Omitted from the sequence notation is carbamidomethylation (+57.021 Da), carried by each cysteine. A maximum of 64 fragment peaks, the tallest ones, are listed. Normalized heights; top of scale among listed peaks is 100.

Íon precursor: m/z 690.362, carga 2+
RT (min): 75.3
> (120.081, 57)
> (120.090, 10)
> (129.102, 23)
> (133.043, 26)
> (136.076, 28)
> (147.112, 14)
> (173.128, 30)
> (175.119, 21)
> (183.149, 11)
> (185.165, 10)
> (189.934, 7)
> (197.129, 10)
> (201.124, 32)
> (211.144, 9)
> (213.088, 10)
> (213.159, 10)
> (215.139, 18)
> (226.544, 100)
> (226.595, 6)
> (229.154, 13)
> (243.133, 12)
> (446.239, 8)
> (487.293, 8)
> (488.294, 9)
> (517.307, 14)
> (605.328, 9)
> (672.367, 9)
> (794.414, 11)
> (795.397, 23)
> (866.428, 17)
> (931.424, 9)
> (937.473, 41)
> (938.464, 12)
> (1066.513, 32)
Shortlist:
#1 SIIEAAYDLGATR (confidence 0.99)
Monoisotopic mass: 1378.7092 Da | Intensity explained: 36% | Backbone bonds with an ion: 7 of 12 | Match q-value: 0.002 | Organism: Fervidobacterium changbaicum | Observed mass: 1378.709 Da | Residues whose order the peaks leave open: S1-I2, Y7-D8, L9-T12
Identified fragments: imm. Y (136.08) | a2 (173.13) | y1 (175.12) | b2 (201.12) | y5 (517.31) | y7 (795.40) | y8 (866.43) | y9 (937.47) | y10 (1066.51)

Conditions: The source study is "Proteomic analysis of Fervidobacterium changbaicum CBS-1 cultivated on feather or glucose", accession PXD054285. Species sampled: Fervidobacterium changbaicum. Experimental condition: strain: CBS-1; genome: CP026721. Digestion protease: trypsin. Which instrument? Orbitrap Exploris 480.